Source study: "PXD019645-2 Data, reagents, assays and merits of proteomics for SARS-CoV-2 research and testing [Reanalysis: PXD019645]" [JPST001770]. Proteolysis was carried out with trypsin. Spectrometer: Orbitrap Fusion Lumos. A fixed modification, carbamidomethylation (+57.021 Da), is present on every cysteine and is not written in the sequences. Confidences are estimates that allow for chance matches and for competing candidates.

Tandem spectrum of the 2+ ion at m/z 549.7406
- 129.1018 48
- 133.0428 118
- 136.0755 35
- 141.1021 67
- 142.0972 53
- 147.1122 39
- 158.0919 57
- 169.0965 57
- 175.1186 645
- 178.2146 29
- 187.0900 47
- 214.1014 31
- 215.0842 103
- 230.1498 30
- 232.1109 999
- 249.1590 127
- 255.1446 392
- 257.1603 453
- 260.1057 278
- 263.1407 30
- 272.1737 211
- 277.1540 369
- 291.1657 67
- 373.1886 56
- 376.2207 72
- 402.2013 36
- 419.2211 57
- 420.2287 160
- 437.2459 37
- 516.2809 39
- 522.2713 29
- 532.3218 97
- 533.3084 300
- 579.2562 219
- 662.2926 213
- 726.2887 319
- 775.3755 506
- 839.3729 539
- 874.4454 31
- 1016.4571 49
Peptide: CVIM(ox)CQGSK (99%)
PTMs: oxidation on M4
Calculated mass: 1097.4668 Da
Error: -0.1 ppm
Intensity explained: 50%
Bonds covered: 6 of 8
Precursor neutral mass: 1097.467 Da
Order not shown by the fragments: C1-V2, G7-S8
Assignments:
- 129.1018 48 "y_1-H2O+"
- 133.0428 118 "a_1+"
- 136.0755 35 "unknown"
- 141.1021 67 "unknown"
- 142.0972 53 "unknown"
- 147.1122 39 "y_1+"
- 158.0919 57 "unknown"
- 169.0965 57 "unknown"
- 175.1186 645 "unknown"
- 178.2146 29 "unknown"
- 187.0900 47 "unknown"
- 214.1014 31 "unknown"
- 215.0842 103 "unknown"
- 230.1498 30 "unknown"
- 232.1109 999 "a_2+"
- 249.1590 127 "unknown"
- 255.1446 392 "unknown"
- 257.1603 453 "unknown"
- 260.1057 278 "b_2+"
- 263.1407 30 "unknown"
- 272.1737 211 "unknown"
- 277.1540 369 "unknown"
- 291.1657 67 "y_3+"
- 373.1886 56 "b_3+"
- 376.2207 72 "unknown"
- 402.2013 36 "y_4-NH3+"
- 419.2211 57 "y_4+"
- 420.2287 160 "unknown"
- 437.2459 37 "unknown"
- 516.2809 39 "unknown"
- 522.2713 29 "unknown"
- 532.3218 97 "unknown"
- 533.3084 300 "unknown"
- 579.2562 219 "y_5+"
- 662.2926 213 "y_6-CH4SO+"
- 726.2887 319 "y_6+"
- 775.3755 506 "y_7-CH4SO+"
- 839.3729 539 "y_7+"
- 874.4454 31 "y_8-CH4SO+"
- 1016.4571 49 "unknown"